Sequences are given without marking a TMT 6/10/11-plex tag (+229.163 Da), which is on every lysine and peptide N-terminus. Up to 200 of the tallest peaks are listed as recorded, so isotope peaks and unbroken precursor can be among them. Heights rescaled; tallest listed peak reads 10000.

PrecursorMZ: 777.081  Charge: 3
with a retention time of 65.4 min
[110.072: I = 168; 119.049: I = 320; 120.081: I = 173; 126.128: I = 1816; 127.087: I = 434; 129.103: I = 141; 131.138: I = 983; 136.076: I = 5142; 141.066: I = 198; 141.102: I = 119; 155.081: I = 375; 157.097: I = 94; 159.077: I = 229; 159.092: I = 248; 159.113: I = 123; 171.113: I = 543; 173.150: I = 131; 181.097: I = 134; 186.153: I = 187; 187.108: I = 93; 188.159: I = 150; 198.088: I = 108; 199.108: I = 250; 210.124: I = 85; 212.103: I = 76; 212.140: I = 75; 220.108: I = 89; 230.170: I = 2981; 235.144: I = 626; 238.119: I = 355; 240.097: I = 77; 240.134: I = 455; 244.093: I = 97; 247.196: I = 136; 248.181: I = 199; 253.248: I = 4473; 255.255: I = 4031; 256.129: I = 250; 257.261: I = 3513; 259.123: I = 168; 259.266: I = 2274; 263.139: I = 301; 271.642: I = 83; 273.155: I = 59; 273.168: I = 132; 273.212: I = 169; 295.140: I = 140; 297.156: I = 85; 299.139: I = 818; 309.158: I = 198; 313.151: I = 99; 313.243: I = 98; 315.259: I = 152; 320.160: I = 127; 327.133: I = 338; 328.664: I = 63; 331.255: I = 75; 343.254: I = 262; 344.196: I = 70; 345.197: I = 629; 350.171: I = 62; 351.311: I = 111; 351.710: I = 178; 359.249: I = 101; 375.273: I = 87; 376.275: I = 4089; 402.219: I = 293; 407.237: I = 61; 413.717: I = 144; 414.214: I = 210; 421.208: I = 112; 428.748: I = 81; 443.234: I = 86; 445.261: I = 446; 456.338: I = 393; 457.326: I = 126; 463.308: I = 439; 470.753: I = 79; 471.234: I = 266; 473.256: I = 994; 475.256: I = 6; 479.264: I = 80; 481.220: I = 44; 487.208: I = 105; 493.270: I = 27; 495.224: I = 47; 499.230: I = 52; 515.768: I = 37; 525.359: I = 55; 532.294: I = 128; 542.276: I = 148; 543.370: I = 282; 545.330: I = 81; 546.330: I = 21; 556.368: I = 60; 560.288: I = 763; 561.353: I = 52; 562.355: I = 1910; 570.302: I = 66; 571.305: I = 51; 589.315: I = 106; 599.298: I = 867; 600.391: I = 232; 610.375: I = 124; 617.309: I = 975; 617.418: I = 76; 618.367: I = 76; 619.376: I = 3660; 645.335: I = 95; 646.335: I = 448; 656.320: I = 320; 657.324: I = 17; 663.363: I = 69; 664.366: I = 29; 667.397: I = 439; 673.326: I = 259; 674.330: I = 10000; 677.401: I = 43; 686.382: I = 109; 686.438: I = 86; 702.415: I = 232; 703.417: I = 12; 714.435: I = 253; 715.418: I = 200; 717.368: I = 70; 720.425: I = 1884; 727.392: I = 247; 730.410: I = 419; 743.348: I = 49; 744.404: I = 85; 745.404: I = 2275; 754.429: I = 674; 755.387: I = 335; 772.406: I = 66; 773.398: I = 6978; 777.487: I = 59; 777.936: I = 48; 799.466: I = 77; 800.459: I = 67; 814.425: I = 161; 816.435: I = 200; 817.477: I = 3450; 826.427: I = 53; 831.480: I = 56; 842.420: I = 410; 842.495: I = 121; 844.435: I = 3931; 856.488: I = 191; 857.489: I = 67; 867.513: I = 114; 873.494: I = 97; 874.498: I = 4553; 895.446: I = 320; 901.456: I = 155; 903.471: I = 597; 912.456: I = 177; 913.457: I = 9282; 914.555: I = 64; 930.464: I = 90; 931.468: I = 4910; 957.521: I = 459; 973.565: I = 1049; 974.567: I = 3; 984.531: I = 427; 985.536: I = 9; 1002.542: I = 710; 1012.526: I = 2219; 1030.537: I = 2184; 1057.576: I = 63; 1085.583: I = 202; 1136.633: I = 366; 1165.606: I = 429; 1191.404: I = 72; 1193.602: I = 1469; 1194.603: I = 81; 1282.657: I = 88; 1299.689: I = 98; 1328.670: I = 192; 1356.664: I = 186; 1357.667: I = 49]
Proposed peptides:
* DGASGGVASVYYVGPTGWK | very high
Elemental formula: C101[13C]8H163N23[15N]2O31
Calculated monoisotopic mass: 2328.2156 Da
Matched intensity: 76%
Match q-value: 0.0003
Source protein: Proteasome subunit beta (KIW84_054048, A0A9D5AE16)
Residues: 222-240
Species: Pisum sativum
Precursor neutral mass: 2328.221 Da
Order not shown by the fragments: none
Assignments: b6 at 674.330, b9-H2O at 913.457, b7 at 773.398, immonium Y at 136.076, b9 at 931.468, y6 at 874.498, y1 at 376.275, b8 at 844.435, y3 at 619.376, y5 at 817.477, tag ion at 230.170, a7 at 745.404, b10-H2O at 1012.526, b10 at 1030.537, y2 at 562.355, y4 at 720.425, reporter at 126.128, b11 at 1193.602, y7 at 973.565, b3 at 473.256, reporter at 131.138, b5 at 617.309, b5-H2O at 599.298, int YY-CO at 299.139, b4 at 560.288, a10 at 1002.542, b1 at 345.197, int VY-CO at 235.144, a9 at 903.471, int VA at 171.113, a6 at 646.335, a3 at 445.261, int GP-CO at 127.087, a11 at 1165.606, int GP at 155.081, y8 at 1136.633, int GPT-H2O at 238.119, int YY at 327.133, b7-H2O at 755.387, b6-H2O at 656.320, int VY at 263.139, b2 at 402.219, int PT at 199.108, int GPT at 256.129, immonium W at 159.092, y4-H2O at 702.415, int AS at 159.077, int AS-H2O at 141.066, a12 at 1328.670, y6-H2O at 856.488, b12 at 1356.664, y4-H2O(2+) at 351.710, b4-H2O at 542.276, int GV-CO at 129.103, int PT-H2O at 181.097, y2-NH3(2+) at 273.168, a4 at 532.294, int YVG at 320.160, int SV-CO at 159.113, int ASVY at 421.208, a5 at 589.315, y1-NH3 at 359.249, int GPTG at 313.151, y9 at 1299.689, int GV at 157.097, int SV at 187.108, y9-NH3 at 1282.657, b11 M+1 at 1194.603, y2-NH3 at 545.330, y6-H2O(2+) at 428.748, y5-H2O at 799.466, y6-H2O M+1 at 857.489, int SVY at 350.171, b8-H2O at 826.427, b12 M+1 at 1357.667, y2-NH3 M+1 at 546.330, b6-H2O M+1 at 657.324, y4-H2O M+1 at 703.417, y7 M+1 at 974.567

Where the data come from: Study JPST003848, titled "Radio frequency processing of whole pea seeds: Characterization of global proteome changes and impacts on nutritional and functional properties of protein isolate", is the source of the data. Organism: Lathyrus oleraceus subsp. oleraceus. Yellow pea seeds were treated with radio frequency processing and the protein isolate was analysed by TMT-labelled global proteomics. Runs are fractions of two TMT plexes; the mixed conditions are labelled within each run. Sample conditions: material: seed protein isolate. Protease: trypsin. Spectra were acquired on Q Exactive.